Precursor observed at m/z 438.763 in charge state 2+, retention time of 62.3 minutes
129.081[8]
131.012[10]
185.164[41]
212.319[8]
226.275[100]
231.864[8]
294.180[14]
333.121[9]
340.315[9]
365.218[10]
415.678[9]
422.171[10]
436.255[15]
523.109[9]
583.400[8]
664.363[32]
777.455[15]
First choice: VLEVAAFK, probability 99%
Modifications: none
Formula: C42H69N9O11
Protein match: Uncharacterized protein (CHLRE_12g509750v5, A8IKI9)
Location: 119-126
Species: Chlamydomonas reinhardtii
Measured neutral mass: 875.511 Da
Order taken from the database: E3-V4, F7-K8
Ions assigned:
185.164	a2+
294.180	y2+
365.218	y3+
436.255	y4+
664.363	y6+
777.455	y7+

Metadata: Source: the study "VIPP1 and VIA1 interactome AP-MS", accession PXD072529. The study's record names Synechocystis sp. PCC 6803 and Chlamydomonas reinhardtii. Conditions of this sample: extract: co-immunoprecipitation eluate, in-gel trypsin digest. Protease for the digest: trypsin. The data were collected using HCD fragmentation.